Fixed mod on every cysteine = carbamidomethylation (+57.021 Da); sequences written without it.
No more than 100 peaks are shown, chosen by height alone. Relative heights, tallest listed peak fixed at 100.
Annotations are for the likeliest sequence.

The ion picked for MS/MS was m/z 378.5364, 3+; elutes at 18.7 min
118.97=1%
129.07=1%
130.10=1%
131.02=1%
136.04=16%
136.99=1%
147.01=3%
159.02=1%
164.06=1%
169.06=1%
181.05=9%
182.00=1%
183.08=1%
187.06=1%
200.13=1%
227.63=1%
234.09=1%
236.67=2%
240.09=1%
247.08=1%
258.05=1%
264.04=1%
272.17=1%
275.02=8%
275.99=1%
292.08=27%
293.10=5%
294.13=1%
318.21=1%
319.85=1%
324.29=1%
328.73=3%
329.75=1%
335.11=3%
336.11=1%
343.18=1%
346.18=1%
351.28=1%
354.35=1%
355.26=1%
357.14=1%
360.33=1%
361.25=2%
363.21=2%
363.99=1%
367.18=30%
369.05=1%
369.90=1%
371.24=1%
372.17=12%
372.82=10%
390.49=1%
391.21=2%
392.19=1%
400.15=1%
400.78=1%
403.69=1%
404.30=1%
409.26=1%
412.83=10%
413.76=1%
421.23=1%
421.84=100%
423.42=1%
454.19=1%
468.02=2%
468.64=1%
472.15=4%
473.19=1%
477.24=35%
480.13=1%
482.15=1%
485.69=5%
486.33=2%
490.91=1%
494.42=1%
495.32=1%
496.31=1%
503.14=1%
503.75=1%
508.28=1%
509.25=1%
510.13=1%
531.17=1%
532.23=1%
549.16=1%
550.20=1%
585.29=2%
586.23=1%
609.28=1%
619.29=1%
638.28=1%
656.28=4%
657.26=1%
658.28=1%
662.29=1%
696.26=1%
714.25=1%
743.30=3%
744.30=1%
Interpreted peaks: 147.01 y1, 335.11 y3, 472.15 y4, 585.29 y5, 656.28 y6, 328.73 y6++, 743.30 y7, 372.17 y7++, 421.84 y8++, 292.08 b2, 412.83 y8-H2O++, 477.24 y9-NH3++ or y9-H2O++, 136.04 Y immonium, 473.19 y4 isotope, 586.23 y5 isotope, 657.26 y6 isotope, 744.30 y7 isotope
Call: YQVSALHTSK - 99%
Modifications: none
Elemental formula: C50H80N14O16
Calculated monoisotopic mass: 1132.5877 Da
Precursor mass error: -0.3 ppm
Share of listed intensity explained: 67%
Backbone bonds with an ion: 7 of 9
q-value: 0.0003
Precursor neutral mass: 1132.587 Da

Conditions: Sample conditions: run type: standard; material: synthetic tryptic peptide pool. Recorded with CID fragmentation (instrument: Orbitrap Fusion ETD). Fragment tolerance: 0.5 m/z. The peptides are synthetic standards.